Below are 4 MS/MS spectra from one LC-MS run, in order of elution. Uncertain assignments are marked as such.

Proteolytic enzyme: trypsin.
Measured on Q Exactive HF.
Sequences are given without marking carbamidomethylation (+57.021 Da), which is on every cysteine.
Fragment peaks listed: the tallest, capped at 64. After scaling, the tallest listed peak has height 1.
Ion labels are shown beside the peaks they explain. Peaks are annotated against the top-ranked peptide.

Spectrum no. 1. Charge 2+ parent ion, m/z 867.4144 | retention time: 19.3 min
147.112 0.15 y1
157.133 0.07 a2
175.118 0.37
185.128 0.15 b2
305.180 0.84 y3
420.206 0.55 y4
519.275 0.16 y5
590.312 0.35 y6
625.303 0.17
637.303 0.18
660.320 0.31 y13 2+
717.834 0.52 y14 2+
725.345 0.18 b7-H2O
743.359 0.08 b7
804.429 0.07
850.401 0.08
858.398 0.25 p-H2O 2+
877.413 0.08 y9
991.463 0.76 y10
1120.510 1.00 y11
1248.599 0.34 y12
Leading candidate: ALDDAKQ[Deamidated]NASQ[Deamidated]AVDSAK
Chance of being right: 80%
Other candidates: ALDDAKQ[Deamidated]N[Deamidated]ASQAVDSAK, 20%
Neutral mass: 1732.814 Da

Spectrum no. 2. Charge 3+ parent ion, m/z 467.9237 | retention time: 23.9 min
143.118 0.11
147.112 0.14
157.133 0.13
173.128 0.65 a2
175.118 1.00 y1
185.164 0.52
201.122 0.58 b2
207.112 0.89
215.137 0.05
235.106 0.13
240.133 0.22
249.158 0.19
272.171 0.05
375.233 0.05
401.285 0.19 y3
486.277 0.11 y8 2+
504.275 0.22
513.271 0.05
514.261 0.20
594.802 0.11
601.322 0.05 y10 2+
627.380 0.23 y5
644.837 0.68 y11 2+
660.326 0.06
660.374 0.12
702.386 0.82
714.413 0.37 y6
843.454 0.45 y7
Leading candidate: ISTEKQ[Deamidated]SPELIR
Chance of being right: 99%
Calculated mass: 1400.7511 Da
Precursor error: -1.3 ppm
Neutral mass: 1400.749 Da

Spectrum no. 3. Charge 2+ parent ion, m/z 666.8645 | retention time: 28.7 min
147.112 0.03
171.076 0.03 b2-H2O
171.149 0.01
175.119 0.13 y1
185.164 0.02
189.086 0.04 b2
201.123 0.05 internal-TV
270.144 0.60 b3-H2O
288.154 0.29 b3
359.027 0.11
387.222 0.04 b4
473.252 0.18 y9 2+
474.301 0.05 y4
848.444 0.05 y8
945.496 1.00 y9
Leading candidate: STVVPGTTDTVVR as its M+1 isotope
Chance of being right: 99%
Calculated mass: 1330.7092 Da
Neutral mass: 1331.714 Da (M+1 peak)

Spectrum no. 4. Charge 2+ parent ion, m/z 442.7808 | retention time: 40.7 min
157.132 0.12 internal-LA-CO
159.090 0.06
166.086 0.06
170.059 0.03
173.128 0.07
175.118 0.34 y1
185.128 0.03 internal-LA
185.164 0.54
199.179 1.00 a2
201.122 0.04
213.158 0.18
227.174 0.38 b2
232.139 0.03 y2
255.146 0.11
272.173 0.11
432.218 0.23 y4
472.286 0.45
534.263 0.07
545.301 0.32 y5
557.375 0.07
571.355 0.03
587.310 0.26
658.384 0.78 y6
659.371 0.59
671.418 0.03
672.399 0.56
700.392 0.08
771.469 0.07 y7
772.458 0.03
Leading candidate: IILLAEGR
Chance of being right: 85%
Other candidates: LVSISLPR, 10%
Calculated mass: 883.5491 Da
Precursor error: -2.3 ppm
Neutral mass: 883.547 Da